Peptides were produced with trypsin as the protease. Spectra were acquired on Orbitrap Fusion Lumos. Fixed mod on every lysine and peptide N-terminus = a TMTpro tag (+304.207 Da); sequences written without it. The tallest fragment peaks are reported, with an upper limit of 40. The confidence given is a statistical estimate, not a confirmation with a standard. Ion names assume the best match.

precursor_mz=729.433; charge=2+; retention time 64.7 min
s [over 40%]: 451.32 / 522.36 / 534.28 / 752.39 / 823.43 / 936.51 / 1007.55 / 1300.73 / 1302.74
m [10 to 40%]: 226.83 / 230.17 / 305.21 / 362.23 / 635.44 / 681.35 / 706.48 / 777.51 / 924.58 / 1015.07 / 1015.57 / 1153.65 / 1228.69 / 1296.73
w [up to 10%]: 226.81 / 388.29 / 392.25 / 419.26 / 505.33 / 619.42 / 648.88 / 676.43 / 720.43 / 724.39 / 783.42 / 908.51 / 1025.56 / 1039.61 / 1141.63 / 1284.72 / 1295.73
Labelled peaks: 305.21 intact tag; 362.23 b1; 419.26 b2; 451.32 y1; 505.33 y2-NH3; 522.36 y2; 534.28 b3; 635.44 y3; 681.35 b4; 706.48 y4; 720.43 p-H2O++; 724.39 a5; 752.39 b5; 777.51 y5; 823.43 b6; 908.51 a7; 924.58 y6; 936.51 b7; 1007.55 b8; 1039.61 y7
Leading candidate: GGDFAALAK, probability 99%
Elemental formula: C54[13C]14H110N12[15N]4O18 | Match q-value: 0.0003 | Order not fixed by the main ion series: none